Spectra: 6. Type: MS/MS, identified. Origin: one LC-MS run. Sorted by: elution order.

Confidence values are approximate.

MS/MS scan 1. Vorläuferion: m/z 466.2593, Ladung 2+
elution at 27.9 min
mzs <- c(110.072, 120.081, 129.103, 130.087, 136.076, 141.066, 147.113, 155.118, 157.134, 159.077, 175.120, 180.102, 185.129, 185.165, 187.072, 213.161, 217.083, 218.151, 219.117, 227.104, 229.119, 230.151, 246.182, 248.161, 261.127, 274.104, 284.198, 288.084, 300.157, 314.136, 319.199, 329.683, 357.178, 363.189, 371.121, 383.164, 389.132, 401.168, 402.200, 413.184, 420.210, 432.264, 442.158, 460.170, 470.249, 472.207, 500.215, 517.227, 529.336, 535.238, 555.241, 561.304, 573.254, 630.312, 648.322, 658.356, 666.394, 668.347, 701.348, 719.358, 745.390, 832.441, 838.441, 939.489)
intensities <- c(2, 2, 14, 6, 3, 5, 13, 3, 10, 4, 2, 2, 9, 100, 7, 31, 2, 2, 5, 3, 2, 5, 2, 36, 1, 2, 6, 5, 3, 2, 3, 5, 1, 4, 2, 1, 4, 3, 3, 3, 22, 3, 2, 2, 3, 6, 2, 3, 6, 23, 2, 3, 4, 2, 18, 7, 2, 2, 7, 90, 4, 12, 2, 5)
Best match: VLALDGDTK
Estimated confidence: very high
Modifications: none
Error: +2.0 ppm
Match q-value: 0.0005
Explained peaks: 185.165 a2; 719.358 y7; 248.161 y2; 213.161 b2; 535.238 y5; 420.210 y4; 648.322 y6; 129.103 y1-H2O; 147.113 y1; 832.441 y8; 157.134 int LA-CO; 185.129 int LA; 701.348 y7-H2O; 284.198 b3; 130.087 y1-NH3; 230.151 y2-H2O; 288.084 int DGD; 363.189 y3; 389.132 int DGDT; 300.157 int ALD; 401.168 int LDGD; 517.227 y5-H2O; 402.200 y4-H2O; 274.104 int GDT; 229.119 int LD; 630.312 y6-H2O; 217.083 int DT; 357.178 int ALDG

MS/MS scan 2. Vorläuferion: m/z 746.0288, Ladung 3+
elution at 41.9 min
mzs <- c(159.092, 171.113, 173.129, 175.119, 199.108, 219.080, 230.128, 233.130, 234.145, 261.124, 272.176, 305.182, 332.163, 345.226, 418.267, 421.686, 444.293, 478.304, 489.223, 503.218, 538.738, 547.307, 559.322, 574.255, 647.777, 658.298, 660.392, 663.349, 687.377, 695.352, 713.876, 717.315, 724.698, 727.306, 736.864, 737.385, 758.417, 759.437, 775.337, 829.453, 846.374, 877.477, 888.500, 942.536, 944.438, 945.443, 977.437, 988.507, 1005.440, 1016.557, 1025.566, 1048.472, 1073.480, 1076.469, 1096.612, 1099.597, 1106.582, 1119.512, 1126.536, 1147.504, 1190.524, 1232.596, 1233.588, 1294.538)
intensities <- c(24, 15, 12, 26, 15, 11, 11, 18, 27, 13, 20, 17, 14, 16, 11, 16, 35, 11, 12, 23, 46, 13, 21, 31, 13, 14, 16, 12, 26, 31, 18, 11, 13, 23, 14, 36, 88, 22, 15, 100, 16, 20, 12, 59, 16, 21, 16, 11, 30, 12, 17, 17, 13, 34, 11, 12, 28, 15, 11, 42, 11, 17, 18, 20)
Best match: ADRDEASPYAAM[Oxidation]LAAQDVAVR
Estimated confidence: very high
Modifications: oxidation on M12
Error: +2.5 ppm
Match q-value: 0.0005
Explained peaks: 829.453 y8; 758.417 y7; 942.536 y9; 538.738 b10(2+); 1147.504 b11; 737.385 y14-H2O(2+); 444.293 y4; 1076.469 b10; 574.255 b11(2+); 1005.440 b9; 175.119 y1; 687.377 y6; 727.306 b7-H2O; 503.218 b9(2+); 559.322 y5; 1294.538 b12; 233.130 int PY-CO; 1048.472 a10; 345.226 y3; 977.437 a9; 421.686 b8(2+); 1119.512 a11; 171.113 int VA; 332.163 int PYA; 647.777 b12(2+); 261.124 int PY; 724.698 precursor-CH4SO(3+); 219.080 int AM[Oxidation]; 1096.612 y11-CH4SO
Likely co-fragmented peptide: QGSLTQEQAAAFLK/2 at m/z 746.40, with 478.304 y4; 877.477 y8; 1106.582 y10; 1232.596 b12

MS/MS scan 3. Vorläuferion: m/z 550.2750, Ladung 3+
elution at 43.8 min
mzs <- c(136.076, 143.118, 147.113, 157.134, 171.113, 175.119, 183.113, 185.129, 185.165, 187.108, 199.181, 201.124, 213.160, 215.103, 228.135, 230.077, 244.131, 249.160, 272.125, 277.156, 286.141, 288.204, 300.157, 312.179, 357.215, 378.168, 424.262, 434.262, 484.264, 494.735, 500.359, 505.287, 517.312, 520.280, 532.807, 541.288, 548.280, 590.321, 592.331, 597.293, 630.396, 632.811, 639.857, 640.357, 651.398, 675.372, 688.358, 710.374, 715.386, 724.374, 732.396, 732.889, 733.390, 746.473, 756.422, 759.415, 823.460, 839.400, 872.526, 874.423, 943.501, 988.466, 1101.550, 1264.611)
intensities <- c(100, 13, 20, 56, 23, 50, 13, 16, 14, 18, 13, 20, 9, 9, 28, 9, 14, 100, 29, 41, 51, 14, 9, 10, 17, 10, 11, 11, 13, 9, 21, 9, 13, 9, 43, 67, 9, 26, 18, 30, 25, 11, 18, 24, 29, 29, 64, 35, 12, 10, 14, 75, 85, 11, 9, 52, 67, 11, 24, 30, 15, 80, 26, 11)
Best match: LGDLYVNDAFGTAHR
Estimated confidence: very high
Modifications: none
Error: +1.6 ppm
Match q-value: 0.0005
Explained peaks: 136.076 Imm-Y; 988.466 y9; 541.288 y5; 688.358 y6; 286.141 b3; 175.119 y1; 874.423 y8; 171.113 b2; 484.264 y4; 143.118 a2; 312.179 y2; 494.735 y9(2+)

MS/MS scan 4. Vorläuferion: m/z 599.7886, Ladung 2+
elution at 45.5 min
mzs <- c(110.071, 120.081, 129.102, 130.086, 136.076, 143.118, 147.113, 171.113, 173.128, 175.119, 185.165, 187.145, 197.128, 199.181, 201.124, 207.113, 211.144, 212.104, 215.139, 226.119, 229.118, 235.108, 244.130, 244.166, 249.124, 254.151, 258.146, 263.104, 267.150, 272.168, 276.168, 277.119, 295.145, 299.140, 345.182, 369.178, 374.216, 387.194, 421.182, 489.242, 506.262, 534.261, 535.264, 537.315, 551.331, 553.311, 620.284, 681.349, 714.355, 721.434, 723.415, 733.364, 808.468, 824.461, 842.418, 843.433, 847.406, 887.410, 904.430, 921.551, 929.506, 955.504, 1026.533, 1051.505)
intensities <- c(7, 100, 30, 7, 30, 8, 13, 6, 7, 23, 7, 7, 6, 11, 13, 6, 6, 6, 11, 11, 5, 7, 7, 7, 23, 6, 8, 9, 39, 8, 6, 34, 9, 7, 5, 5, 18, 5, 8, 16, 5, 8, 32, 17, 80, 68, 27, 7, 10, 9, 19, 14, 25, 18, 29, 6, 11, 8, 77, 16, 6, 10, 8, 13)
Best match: FFGNLMDAQR
Estimated confidence: very high
Modifications: none
Error: +2.1 ppm
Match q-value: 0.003
Explained peaks: 120.081 Imm-F; 904.430 y8; 267.150 a2; 620.284 y5; 175.119 y1; 374.216 y3; 489.242 y4; 733.364 y6; 1051.505 y9; 847.406 y7; 295.145 b2; 887.410 y8-NH3

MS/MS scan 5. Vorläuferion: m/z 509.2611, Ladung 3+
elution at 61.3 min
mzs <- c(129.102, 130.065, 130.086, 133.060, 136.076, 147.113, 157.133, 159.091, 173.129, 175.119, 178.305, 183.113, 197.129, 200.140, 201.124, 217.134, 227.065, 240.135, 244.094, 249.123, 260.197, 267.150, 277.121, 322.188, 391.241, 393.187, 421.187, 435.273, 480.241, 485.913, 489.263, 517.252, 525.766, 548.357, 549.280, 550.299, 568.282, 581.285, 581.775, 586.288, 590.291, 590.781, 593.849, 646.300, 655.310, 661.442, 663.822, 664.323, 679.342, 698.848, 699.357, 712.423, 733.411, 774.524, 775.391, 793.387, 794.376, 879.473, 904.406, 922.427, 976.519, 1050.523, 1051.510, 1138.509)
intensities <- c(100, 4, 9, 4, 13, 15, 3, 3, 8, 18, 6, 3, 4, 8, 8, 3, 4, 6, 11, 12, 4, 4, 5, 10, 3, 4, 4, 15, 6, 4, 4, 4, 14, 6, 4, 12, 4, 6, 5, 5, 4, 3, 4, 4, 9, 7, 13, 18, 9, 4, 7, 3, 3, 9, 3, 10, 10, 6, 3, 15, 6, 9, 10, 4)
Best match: AKFEKENEDLFR
Estimated confidence: very high
Modifications: none
Error: +2.8 ppm
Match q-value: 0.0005
Explained peaks: 664.323 y10(2+) 13C; 175.119 y1; 922.427 y7; 435.273 y3; 525.766 y8(2+); 663.822 y10(2+); 550.299 y4; 322.188 y2; 793.387 y6; 655.310 y10-NH3(2+); 1050.523 y8; 679.342 y5; 200.140 b2; 581.285 y9-H2O(2+); 581.775 y9-NH3(2+); 590.291 y9(2+); 517.252 y8-NH3(2+); 183.113 b2-NH3

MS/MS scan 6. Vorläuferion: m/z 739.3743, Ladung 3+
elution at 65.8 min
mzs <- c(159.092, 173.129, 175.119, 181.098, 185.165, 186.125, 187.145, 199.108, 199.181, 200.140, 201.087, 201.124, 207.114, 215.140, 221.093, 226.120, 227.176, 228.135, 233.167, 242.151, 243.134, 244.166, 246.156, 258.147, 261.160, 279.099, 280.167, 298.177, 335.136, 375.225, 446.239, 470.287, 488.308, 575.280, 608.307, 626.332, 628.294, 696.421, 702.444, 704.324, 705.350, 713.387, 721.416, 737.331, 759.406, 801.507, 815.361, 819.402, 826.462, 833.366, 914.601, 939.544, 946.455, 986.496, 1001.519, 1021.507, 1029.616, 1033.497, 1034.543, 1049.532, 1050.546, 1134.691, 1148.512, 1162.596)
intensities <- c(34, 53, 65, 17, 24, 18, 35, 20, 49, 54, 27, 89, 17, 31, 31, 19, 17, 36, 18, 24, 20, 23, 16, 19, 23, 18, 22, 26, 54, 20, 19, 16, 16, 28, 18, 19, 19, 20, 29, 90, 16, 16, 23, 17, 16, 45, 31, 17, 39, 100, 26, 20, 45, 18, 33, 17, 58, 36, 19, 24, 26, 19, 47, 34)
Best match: LLKDIQDLEDSLEEEEAAR
Estimated confidence: very high
Modifications: none
Error: +7.0 ppm
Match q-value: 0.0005
Explained peaks: 833.366 y7; 704.324 y6; 175.119 y1; 199.181 a2; 1148.512 y10; 946.455 y8; 826.462 b7; 1033.497 y9; 815.361 y7-H2O; 575.280 y5; 939.544 b8; 446.239 y4; 227.176 b2; 1021.507 b18(2+); 470.287 b8(2+); 246.156 y2

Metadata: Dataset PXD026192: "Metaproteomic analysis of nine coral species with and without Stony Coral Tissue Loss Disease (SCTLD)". Metaproteomic survey of the coral holobiont in nine reef-building coral species sampled as apparently healthy colonies or colonies with Stony Coral Tissue Loss Disease (SCTLD), to find molecular traits of disease progression shared across species. The runs here cover six species. Sample details: organism: Pseudodiploria clivosa; material: coral nubbin (tissue with skeleton). The enzyme used for digestion was trypsin. Data were collected on Orbitrap Fusion Lumos.